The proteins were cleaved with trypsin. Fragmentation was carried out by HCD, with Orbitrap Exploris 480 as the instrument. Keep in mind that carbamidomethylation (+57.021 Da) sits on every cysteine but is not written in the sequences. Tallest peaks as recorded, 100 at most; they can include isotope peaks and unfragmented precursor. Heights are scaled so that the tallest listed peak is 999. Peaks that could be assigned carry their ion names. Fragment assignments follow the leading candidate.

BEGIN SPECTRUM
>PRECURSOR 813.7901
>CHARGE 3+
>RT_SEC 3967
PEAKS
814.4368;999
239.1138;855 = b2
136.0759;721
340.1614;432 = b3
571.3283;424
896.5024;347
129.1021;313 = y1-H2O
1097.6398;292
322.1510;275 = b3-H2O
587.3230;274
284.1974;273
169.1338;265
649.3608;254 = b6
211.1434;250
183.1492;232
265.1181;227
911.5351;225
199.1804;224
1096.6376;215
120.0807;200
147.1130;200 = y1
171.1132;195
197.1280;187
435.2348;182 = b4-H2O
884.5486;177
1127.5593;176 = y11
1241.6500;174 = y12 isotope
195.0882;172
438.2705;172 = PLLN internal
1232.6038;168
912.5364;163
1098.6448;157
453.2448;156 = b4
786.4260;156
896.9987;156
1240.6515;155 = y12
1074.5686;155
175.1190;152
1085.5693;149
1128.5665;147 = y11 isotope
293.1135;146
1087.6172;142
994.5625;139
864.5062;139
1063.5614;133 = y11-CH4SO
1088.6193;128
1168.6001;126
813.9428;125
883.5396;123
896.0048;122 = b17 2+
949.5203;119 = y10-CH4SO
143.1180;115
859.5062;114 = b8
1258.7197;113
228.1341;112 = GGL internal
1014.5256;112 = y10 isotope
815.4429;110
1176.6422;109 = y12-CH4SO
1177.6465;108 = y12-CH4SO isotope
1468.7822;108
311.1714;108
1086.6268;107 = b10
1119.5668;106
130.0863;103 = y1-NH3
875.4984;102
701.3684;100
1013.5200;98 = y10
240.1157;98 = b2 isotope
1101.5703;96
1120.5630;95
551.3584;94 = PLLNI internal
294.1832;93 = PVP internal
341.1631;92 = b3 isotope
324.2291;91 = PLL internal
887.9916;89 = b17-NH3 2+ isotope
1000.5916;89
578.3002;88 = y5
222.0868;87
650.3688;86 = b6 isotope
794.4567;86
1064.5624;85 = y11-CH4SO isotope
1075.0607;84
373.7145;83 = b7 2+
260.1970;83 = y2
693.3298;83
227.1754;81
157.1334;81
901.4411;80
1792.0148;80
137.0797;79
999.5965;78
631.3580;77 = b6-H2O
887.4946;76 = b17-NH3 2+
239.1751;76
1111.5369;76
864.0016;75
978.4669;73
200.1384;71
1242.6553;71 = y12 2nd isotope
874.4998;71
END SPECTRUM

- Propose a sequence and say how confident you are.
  {"THTLPVPLLNILNGGLHAGNM(ox)LK": "99%"}

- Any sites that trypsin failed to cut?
  Zero missed sites.

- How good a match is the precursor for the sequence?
  The error is +0.7 ppm relative to the theoretical m/z of 813.7895.

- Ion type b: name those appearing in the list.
  b2, b3, b4, b6, b7, b8, b10 and b17.

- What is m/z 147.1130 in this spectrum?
  Ion y1 is the peak at m/z 147.1130: the last residue (K), charge 1+.